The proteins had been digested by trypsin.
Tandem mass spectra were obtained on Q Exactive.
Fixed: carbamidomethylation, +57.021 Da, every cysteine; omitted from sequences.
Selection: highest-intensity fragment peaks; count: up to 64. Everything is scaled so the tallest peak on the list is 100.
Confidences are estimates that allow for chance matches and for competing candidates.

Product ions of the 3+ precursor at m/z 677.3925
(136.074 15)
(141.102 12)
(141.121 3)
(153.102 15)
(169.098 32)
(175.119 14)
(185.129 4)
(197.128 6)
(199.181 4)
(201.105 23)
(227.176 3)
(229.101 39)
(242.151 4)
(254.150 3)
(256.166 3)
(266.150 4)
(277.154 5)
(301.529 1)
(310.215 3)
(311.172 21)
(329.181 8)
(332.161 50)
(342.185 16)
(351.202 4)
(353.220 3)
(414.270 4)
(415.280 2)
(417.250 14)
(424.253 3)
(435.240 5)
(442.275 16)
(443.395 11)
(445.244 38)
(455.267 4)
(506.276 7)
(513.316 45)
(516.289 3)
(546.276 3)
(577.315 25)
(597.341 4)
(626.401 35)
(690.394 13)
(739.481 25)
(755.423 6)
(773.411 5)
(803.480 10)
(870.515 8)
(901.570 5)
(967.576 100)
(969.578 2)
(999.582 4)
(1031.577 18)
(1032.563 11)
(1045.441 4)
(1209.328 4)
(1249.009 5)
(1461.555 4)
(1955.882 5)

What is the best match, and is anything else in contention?
AGLSLPAYLIPMLIAAIM[+15.9949]R (firm)

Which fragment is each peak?
967.576,y9-CH4SO
332.161,internal-PAY
513.316,y5-CH4SO
445.244,internal-LPAY
626.401,y6-CH4SO
577.315,y5
739.481,y7-CH4SO
311.172,b4-H2O
1031.577,y9
442.275,y4-CH4SO
342.185,internal-IPM
136.074,Y immonium
175.119,y1
690.394,y6
803.480,y7
870.515,y8-CH4SO
329.181,b4
506.276,y4
773.411,b8
435.240,y3
455.267,internal-LIPM
242.151,b3
999.582,b10
597.341,internal-PMLIAA
424.253,b5-H2O
516.289,y9++
256.166,internal-IAA